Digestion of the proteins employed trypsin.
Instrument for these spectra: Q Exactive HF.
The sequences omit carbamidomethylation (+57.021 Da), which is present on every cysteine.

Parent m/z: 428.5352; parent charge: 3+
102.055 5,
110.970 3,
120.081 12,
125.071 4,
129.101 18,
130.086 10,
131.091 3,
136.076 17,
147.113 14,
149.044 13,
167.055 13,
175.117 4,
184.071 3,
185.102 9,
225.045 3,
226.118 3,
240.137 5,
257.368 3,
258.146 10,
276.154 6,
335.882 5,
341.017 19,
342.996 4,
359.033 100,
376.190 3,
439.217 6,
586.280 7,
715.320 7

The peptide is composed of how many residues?
The peptide is 10 residues long.

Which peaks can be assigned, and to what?
m/z 102.06: immonium E
m/z 120.08: immonium F
m/z 129.10: y1-H2O
m/z 130.09: y1-NH3
m/z 136.08: immonium Y
m/z 147.11: y1
m/z 258.15: y2-H2O
m/z 276.15: y2
m/z 439.22: y3
m/z 586.28: y4
m/z 715.32: y5

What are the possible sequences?
DPNNKEFYEK
P(correct): 99%

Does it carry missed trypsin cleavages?
1, C-terminal to K5.

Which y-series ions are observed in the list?
y1, y2, y3, y4 and y5.

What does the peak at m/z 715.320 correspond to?
That peak, m/z 715.320, is y5: the last 5 residues (EFYEK), charge 1+.

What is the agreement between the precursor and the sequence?
A theoretical m/z of 428.5349 puts the error at +0.6 ppm.